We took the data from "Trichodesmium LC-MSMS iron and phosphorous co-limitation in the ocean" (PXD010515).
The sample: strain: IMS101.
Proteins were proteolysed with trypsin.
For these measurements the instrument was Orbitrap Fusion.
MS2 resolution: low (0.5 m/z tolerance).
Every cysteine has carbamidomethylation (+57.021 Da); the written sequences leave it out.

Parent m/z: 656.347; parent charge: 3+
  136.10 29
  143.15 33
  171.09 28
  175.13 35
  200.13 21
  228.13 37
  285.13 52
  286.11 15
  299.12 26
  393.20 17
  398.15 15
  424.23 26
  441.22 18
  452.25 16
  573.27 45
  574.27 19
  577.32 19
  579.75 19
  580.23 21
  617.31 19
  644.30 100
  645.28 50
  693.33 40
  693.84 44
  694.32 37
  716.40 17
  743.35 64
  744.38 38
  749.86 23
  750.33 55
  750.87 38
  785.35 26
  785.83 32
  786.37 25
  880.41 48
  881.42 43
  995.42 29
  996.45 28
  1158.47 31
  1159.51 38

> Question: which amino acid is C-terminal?
Arginine [R].

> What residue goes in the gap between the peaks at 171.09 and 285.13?
The difference is 114.04, which corresponds to asparagine (N), residue mass 114.04.

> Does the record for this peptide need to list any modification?
No, none.

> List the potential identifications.
- GLNLALGGIYDHVAGGFHR | 99%

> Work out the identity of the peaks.
ion	m/z
y1	175.13
y5	573.27
y6	644.30
y7	743.35
y8	880.41
y9	995.42
y10	1158.47
y10(2+)	580.23
y13(2+)	693.84
y14(2+)	750.33
y15(2+)	785.83
b2	171.09
b3	285.13
b4	398.15
b5-NH3	452.25
a2	143.15
y3-H2O or a5	441.22
imm Y	136.10
y5 13C	574.27
y6 13C	645.28
y7 13C	744.38

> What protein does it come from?
Spermatogenesis-associated protein 20-like TRX domain-containing protein (Tery_0863, Q117Q5), residues 232 to 250.

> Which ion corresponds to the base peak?
Peak m/z 644.30 -> y6: the last 6 residues (AGGFHR), charge 1+.